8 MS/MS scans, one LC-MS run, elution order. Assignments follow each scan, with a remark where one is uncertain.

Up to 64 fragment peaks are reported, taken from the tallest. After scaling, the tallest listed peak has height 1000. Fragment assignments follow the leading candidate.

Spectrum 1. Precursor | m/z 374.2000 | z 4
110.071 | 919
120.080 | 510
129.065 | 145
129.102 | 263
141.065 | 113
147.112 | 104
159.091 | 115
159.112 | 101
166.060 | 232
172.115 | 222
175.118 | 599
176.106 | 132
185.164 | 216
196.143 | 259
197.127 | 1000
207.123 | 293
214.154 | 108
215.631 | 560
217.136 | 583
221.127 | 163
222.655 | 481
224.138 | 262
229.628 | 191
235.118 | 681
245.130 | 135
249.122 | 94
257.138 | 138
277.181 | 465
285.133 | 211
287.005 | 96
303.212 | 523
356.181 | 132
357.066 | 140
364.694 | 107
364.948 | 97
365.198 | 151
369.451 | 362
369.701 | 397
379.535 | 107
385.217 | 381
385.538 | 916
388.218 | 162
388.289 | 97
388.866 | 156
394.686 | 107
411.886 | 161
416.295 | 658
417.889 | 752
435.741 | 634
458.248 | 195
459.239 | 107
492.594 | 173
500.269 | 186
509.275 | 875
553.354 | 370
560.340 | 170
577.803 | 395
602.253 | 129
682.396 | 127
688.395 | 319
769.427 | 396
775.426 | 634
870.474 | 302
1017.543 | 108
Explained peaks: 175.12 [y(1) +R] | 303.21 [y(2) +K] | 416.30 [y(3) +I] | 553.35 [y(4) +H] | 277.18 [y(4) 2+] | 682.40 [y(5) +E] | 769.43 [y(6) +S] | 385.22 [y(6) 2+] | 870.47 [y(7) +T] | 435.74 [y(7) 2+] | 1017.54 [y(8) +F] | 509.28 [y(8) 2+] | 577.80 [y(9) 2+ +H] | 385.54 [y(9) 3+] | 417.89 [y(10) 3+ +P] | 500.27 [y(8)-H2O 2+] | 369.70 [precursor-H2O 4+] | 207.12 [int. PH-CO] | 221.13 [int. FT-CO] | 235.12 [int. PH] | 249.12 [int. FT] | 257.14 [int. HF-CO] | 285.13 [int. HF] | 110.07 [imm. H] | 120.08 [imm. F]
Likeliest peptide: Q(deam)LPHFTSEHIKR
P(correct): 80%
Alternative assignments: QLPHFTSEHIKR via the M+1 peak (15%)
The 1 Da shift has two readings: isotope or deamidation.
Source protein: U5 small nuclear ribonucleoprotein 200 kDa helicase (SNRNP200, O75643) | Precursor neutral mass: 1492.771 Da

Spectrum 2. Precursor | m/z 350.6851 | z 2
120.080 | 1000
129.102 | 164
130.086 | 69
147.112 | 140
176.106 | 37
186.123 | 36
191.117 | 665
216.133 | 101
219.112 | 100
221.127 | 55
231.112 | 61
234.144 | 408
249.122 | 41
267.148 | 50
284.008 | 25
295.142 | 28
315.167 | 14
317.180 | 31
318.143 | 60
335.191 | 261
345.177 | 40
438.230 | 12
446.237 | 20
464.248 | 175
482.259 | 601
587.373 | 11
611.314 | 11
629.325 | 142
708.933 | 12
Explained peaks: 147.11 [y(1) +K] | 234.14 [y(2) +S] | 335.19 [y(3) +T] | 482.26 [y(4) +F] | 629.33 [y(5) +F] | 315.17 [y(5) 2+] | 219.11 [b(2) +AF] | 129.10 [y(1)-H2O] | 130.09 [y(1)-NH3] | 216.13 [y(2)-H2O] | 317.18 [y(3)-H2O] | 464.25 [y(4)-H2O] | 611.31 [y(5)-H2O] | 191.12 [a(2)] | 221.13 [int. FT-CO] | 231.11 [int. FT-H2O] | 249.12 [int. FT] | 267.15 [int. FF-CO] | 295.14 [int. FF] | 120.08 [imm. F]
Likeliest peptide: AFFTSK
P(correct): 99%
Alternative assignments: none found
Mods: none | Error: -5.0 ppm | Intensity explained: 94% | Source protein: Pre-mRNA-processing-splicing factor 8 (PRPF8, Q6P2Q9) | Precursor neutral mass: 699.356 Da

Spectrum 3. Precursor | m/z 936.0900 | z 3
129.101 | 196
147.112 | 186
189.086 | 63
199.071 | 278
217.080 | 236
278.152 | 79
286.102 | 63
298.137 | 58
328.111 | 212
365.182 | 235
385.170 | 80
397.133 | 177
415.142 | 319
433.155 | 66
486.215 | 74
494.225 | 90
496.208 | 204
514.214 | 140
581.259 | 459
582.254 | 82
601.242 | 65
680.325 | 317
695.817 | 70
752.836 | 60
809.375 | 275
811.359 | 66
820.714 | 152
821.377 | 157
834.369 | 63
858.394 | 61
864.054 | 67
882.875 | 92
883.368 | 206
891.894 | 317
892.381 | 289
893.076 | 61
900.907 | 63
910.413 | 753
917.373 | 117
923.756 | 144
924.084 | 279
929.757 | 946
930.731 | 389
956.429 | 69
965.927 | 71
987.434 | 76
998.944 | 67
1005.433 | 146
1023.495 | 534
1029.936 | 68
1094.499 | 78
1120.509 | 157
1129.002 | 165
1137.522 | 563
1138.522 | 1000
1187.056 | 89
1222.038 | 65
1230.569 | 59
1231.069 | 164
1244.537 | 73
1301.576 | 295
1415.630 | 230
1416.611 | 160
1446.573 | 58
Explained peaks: 147.11 [y(1) +K] | 278.15 [y(2) +M] | 365.18 [y(3) +S] | 494.23 [y(4) +E] | 581.26 [y(5) +S] | 680.33 [y(6) +V] | 809.38 [y(7) +E] | 910.41 [y(8) +T] | 1023.50 [y(9) +L] | 1138.52 [y(10) +D] | 1301.58 [y(11) +Y] | 1415.63 [y(12) +N] | 900.91 [y(15) 2+ +KEQ] | 1137.52 [y(19) 2+] | 1187.06 [y(20) 2+ +V] | 1230.57 [y(21) 2+ +S] | 820.71 [y(21) 3+] | 217.08 [b(2) +ES] | 433.16 [b(4) +ES] | 1005.43 [b(9)] | 695.82 [b(12) 2+ +KEQ] | 752.84 [b(13) 2+ +N] | 834.37 [b(14) 2+ +Y] | 998.94 [b(17) 2+ +DLT] | 129.10 [y(1)-H2O] | 1120.51 [y(10)-H2O] | 956.43 [y(16)-H2O 2+] | 1129.00 [y(19)-NH3 2+] | 199.07 [b(2)-H2O] | 328.11 [b(3)-H2O] | 415.14 [b(4)-H2O] | 514.21 [b(5)-H2O] | 601.24 [b(6)-H2O] | 882.88 [b(15)-H2O 2+] | 883.37 [b(15)-NH3 2+] | 189.09 [a(2)] | 929.76 [precursor-H2O 3+] | 1231.07 [y(21) 2+ M+1]
Likeliest peptide: ESESVSKEEKEQNYDLTEVSESMK via the M+1 peak
P(correct): 90%
Alternative assignments: none found
Mods: none | Intensity explained: 73% | Source protein: Protein ecdysoneless homolog (ECD, O95905) | Precursor neutral mass: 2805.248 Da (M+1 peak)

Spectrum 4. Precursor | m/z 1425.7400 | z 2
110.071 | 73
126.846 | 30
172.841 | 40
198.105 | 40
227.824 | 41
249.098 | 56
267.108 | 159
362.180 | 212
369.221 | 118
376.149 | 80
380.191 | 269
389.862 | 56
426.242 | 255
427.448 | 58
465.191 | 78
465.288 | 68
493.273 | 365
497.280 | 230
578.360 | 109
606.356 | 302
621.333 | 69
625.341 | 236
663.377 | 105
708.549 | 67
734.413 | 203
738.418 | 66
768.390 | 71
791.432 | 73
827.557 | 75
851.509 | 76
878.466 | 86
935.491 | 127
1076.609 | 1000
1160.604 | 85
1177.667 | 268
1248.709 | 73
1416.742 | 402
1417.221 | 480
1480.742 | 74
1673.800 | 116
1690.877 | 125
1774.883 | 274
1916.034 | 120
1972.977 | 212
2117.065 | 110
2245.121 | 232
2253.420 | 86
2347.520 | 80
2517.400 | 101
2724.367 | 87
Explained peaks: 369.22 [y(3) +PPR] | 426.24 [y(4) +G] | 497.28 [y(5) +A] | 625.34 [y(6) +Q] | 738.42 [y(7) +L] | 851.51 [y(8) +L] | 1076.61 [y(11) +PGA] | 1177.67 [y(12) +T] | 1248.71 [y(13) +A] | 1690.88 [y(17)] | 1916.03 [y(20) +PGA] | 1972.98 [y(21) +G] | 2117.07 [y(23) +GS] | 2245.12 [y(25) +GA] | 267.11 [b(2) +HE] | 380.19 [b(3) +L] | 493.27 [b(4) +L] | 606.36 [b(5) +L] | 663.38 [b(6) +G] | 734.41 [b(7) +A] | 791.43 [b(8) +G] | 878.47 [b(9) +S] | 935.49 [b(10) +G] | 1160.60 [b(13) +PGA] | 1673.80 [b(18)] | 1774.88 [b(19) +T] | 249.10 [b(2)-H2O] | 362.18 [b(3)-H2O] | 578.36 [a(5)] | 1416.74 [precursor-H2O 2+] | 1417.22 [precursor-NH3 2+] | 110.07 [imm. H]
Likeliest peptide: HELLLGAGSGPGAGQQQ(deam)ATPGALLQAGPPR
P(correct): 35%
Alternative assignments: HELLLGAGSGPGAGQQ(deam)QATPGALLQAGPPR (35%); HELLLGAGSGPGAGQ(deam)QQATPGALLQAGPPR (25%)
Same sequence; the site is what is uncertain.
Source protein: U5 small nuclear ribonucleoprotein 40 kDa protein (SNRNP40, Q96DI7) | Precursor neutral mass: 2849.465 Da

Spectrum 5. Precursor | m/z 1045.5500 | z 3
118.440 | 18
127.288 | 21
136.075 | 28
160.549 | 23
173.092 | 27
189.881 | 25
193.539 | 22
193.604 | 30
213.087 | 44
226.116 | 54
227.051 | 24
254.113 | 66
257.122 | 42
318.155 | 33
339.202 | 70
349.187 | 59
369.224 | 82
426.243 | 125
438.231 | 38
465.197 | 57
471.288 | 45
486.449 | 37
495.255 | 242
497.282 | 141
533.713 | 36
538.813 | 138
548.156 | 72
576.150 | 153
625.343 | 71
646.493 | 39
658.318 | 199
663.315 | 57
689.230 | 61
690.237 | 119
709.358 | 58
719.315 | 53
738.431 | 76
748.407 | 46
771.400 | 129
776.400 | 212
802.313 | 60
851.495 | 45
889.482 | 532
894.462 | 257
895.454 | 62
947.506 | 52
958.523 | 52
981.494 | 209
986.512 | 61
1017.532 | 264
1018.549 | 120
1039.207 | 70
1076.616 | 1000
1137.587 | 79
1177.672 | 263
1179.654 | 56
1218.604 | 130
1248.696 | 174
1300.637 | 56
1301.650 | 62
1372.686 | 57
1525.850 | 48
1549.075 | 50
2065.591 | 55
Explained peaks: 369.22 [y(3) +PPR] | 426.24 [y(4) +G] | 497.28 [y(5) +A] | 625.34 [y(6) +Q] | 738.43 [y(7) +L] | 851.50 [y(8) +L] | 1076.62 [y(11) +PGA] | 538.81 [y(11) 2+] | 1177.67 [y(12) +T] | 1248.70 [y(13) +A] | 226.12 [int. PGA] | 257.12 [int. QAG] | 339.20 [int. PGAL]
Likeliest peptide: QRHELLLGAGSGPGAGQ(deam)QQATPGALLQAGPPR
P(correct): 25%
Alternative assignments: QRHELLLGAGSGPGAGQQ(deam)QATPGALLQAGPPR (20%); QRHELLLGAGSGPGAGQQQ(deam)ATPGALLQAGPPR (20%); QRHELLLGAGSGPGAGQQQATPGALLQAGPPR via the M+1 peak (20%)
Source protein: U5 small nuclear ribonucleoprotein 40 kDa protein (SNRNP40, Q96DI7) | Precursor neutral mass: 3133.628 Da

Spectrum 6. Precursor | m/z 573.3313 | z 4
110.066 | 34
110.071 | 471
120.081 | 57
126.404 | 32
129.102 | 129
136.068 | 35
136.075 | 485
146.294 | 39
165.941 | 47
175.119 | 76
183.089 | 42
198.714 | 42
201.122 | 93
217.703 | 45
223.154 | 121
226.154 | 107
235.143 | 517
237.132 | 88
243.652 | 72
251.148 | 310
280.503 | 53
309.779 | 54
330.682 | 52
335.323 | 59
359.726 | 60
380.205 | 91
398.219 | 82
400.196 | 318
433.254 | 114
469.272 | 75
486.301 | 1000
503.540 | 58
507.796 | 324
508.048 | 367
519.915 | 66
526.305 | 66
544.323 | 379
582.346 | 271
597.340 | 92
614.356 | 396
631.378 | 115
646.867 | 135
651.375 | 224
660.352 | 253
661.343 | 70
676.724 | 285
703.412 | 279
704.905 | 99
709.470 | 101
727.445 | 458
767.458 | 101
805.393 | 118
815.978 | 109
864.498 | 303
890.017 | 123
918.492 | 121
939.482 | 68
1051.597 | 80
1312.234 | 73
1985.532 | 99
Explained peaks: 175.12 [y(1) +R] | 486.30 [y(4) +PIT] | 243.65 [y(4) 2+] | 614.36 [y(5) +Q] | 727.45 [y(6) +L] | 864.50 [y(7) +H] | 582.35 [y(10) 2+ +LSV] | 646.87 [y(11) 2+ +E] | 703.41 [y(12) 2+ +L] | 469.27 [y(12) 3+] | 767.46 [y(13) 2+ +K] | 815.98 [y(14) 2+ +P] | 544.32 [y(14) 3+] | 676.72 [y(17) 3+ +HLF] | 507.80 [y(17) 4+] | 400.20 [b(3) +YVH] | 660.35 [b(5) +LF] | 330.68 [b(5) 2+] | 597.34 [y(5)-NH3] | 704.91 [b(12)-H2O 2+] | 235.14 [a(2)] | 201.12 [int. LS] | 223.15 [int. HL-CO] | 226.15 [int. PK] | 237.13 [int. VH] | 251.15 [int. HL] | 398.22 [int. HLF] | 110.07 [imm. H] | 120.08 [imm. F] | 136.08 [imm. Y] | 508.05 [y(17) 4+ M+1]
Likeliest peptide: YVHLFPKLELSVHLQPITR
P(correct): 99%
Alternative assignments: none found
Mods: none | Error: -1.6 ppm | Intensity explained: 78% | Source protein: U5 small nuclear ribonucleoprotein 200 kDa helicase (SNRNP200, O75643) | Precursor neutral mass: 2289.296 Da

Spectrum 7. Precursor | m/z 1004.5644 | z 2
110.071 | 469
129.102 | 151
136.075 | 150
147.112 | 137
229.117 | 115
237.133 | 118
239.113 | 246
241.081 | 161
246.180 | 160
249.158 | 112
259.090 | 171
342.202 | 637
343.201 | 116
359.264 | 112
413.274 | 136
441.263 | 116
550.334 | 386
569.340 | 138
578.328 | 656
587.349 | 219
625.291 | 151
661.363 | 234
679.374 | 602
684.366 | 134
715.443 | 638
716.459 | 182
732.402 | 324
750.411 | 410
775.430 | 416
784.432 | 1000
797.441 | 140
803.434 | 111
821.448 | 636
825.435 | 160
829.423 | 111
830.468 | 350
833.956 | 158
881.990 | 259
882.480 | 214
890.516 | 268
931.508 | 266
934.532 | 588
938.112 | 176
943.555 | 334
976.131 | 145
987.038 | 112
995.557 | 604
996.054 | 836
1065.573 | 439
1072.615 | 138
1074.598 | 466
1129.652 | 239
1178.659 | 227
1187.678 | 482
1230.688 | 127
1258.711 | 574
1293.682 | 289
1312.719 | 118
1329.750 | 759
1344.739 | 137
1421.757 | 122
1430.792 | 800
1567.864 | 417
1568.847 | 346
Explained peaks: 147.11 [y(1) +K] | 246.18 [y(2) +V] | 359.26 [y(3) +L] | 587.35 [y(5) +NN] | 715.44 [y(6) +K] | 830.47 [y(7) +D] | 943.56 [y(8) +L] | 1074.60 [y(9) +M] | 1187.68 [y(10) +L] | 1258.71 [y(11) +A] | 1329.75 [y(12) +A] | 1430.79 [y(13) +T] | 1567.86 [y(14) +H] | 784.43 [y(14) 2+] | 890.52 [y(16) 2+ +LV] | 229.12 [b(2) +LD] | 342.20 [b(3) +L] | 578.33 [b(5) +VH] | 679.37 [b(6) +T] | 750.41 [b(7) +A] | 821.45 [b(8) +A] | 934.53 [b(9) +L] | 1065.57 [b(10) +M] | 1178.66 [b(11) +L] | 1293.68 [b(12) +D] | 825.44 [b(15) 2+ +KNN] | 931.51 [b(17) 2+ +LV] | 129.10 [y(1)-H2O] | 1312.72 [y(12)-NH3] | 775.43 [y(14)-H2O 2+] | 661.36 [b(6)-H2O] | 732.40 [b(7)-H2O] | 803.43 [b(8)-H2O] | 550.33 [a(5)] | 995.56 [precursor-H2O 2+] | 996.05 [precursor-NH3 2+] | 237.13 [int. VH] | 239.11 [int. HT] | 110.07 [imm. H]
Likeliest peptide: LDLVHTAALMLDKNNLVK
P(correct): 99%
Alternative assignments: none found
Mods: none | Error: -2.2 ppm | Intensity explained: 80% | Source protein: U5 small nuclear ribonucleoprotein 200 kDa helicase (SNRNP200, O75643) | Precursor neutral mass: 2007.114 Da

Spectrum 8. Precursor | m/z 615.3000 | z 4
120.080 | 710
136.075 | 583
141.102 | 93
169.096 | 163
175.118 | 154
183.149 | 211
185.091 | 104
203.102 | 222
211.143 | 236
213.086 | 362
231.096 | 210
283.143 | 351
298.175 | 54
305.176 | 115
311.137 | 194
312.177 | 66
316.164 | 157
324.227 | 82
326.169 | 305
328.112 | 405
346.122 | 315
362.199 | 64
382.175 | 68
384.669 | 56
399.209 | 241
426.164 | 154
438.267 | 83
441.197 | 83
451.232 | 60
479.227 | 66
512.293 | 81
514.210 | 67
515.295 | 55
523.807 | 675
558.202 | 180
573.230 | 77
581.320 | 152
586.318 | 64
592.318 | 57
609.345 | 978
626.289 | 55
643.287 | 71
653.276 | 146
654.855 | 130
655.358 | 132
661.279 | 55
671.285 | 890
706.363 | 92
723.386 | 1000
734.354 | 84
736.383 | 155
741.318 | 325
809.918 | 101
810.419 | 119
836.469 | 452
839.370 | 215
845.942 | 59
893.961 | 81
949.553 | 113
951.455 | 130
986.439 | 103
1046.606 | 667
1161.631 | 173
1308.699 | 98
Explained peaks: 175.12 [y(1) +R] | 312.18 [y(2) +H] | 399.21 [y(3) +S] | 512.29 [y(4) +I] | 609.35 [y(5) +P] | 305.18 [y(5) 2+] | 723.39 [y(6) +N] | 362.20 [y(6) 2+] | 836.47 [y(7) +I] | 949.55 [y(8) +L] | 1046.61 [y(9) +P] | 523.81 [y(9) 2+] | 1161.63 [y(10) +D] | 581.32 [y(10) 2+] | 1308.70 [y(11) +F] | 654.86 [y(11) 2+] | 736.38 [y(12) 2+ +Y] | 809.92 [y(13) 2+ +F] | 893.96 [y(15) 2+ +PA] | 231.10 [b(2) +TE] | 346.12 [b(3) +D] | 558.20 [b(5) +PD] | 671.29 [b(6) +L] | 839.37 [b(8) +PA] | 986.44 [b(9) +F] | 592.32 [y(5)-NH3] | 706.36 [y(6)-NH3] | 515.30 [y(9)-NH3 2+] | 213.09 [b(2)-H2O] | 328.11 [b(3)-H2O] | 653.28 [b(6)-H2O] | 203.10 [a(2)] | 643.29 [a(6)] | 141.10 [int. PA-CO] | 169.10 [int. PA] | 183.15 [int. LP-CO] | 211.14 [int. LP] | 283.14 [int. FY-CO] | 298.18 [int. PIS] | 311.14 [int. FY] | 316.16 [int. PAF] | 324.23 [int. PLI] | 326.17 [int. PDL] | 382.18 [int. AFY] | 426.16 [int. YFD] | 438.27 [int. PLIN] | 441.20 [int. DPDL] | 479.23 [int. PAFY] | 573.23 [int. FYFD] | 741.32 [int. PAFYFD] | 120.08 [imm. F] | 136.08 [imm. Y] | 655.36 [y(11) 2+ M+1] | 810.42 [y(13) 2+ M+1]
Likeliest peptide: TEDPDLPAFYFDPLINPISHR via the M+1 peak
P(correct): 90%
Alternative assignments: none found
Mods: none | Intensity explained: 95% | Source protein: Pre-mRNA-processing-splicing factor 8 (PRPF8, Q6P2Q9) | Precursor neutral mass: 2457.171 Da (M+1 peak)

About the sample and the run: Organism(s): Homo sapiens. Peptides were produced with trypsin as the protease. Fragmentation type: HCD.